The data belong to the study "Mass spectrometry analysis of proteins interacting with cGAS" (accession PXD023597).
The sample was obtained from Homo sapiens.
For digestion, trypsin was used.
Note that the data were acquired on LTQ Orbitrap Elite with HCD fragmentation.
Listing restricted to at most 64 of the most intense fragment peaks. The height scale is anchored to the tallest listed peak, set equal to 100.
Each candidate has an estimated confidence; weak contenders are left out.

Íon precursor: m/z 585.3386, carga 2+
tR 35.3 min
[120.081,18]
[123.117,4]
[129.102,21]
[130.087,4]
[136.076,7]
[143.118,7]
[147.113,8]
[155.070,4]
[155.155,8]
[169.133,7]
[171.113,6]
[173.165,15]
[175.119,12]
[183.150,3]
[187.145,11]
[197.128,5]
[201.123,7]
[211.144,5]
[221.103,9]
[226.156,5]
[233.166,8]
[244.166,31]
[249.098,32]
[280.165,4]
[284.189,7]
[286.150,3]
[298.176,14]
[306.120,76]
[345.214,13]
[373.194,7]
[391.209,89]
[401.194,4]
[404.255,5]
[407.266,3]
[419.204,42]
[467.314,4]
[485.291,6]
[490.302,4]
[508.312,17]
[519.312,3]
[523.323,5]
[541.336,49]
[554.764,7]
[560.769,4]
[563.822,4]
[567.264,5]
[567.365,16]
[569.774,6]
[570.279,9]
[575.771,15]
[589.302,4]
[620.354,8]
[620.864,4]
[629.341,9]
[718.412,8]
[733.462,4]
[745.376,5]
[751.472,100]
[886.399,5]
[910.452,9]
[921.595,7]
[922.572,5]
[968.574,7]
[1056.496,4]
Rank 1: [Gln->pyro-Glu]-QHGIPIPVTPK
Chance of being right: 0.99
Modifications: cyclisation to pyroglutamate on the N-terminus | Calculated mass: 1168.6604 Da | Precursor error: +1.9 ppm | Matched intensity: 69% | Bond coverage: 7 of 10 | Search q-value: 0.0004 | Species: Homo sapiens
Matched peaks: 129.102 y1-H2O+ | 130.087 y1-NH3+ | 143.118 int(GI-CO) | 147.113 y1+ | 169.133 int(PV-CO) | 171.113 int(GI) | 183.150 int(IP-CO) | 197.128 int(PV) | 201.123 int(VT) | 211.144 int(IP) | 221.103 a2+ | 226.156 y2-H2O+ | 244.166 y2+ | 249.098 b2+ | 280.165 int(PVT-H2O) | 298.176 int(PVT) | 306.120 b3+ | 345.214 y3+ | 391.209 a4+ | 401.194 b4-H2O+ | 407.266 int(PIPV) | 419.204 b4+ | 508.312 int(PIPVT) | 523.323 y5-H2O+ | 541.336 y5+ | 629.341 b6+ | 733.462 y7-H2O+ | 751.472 y7+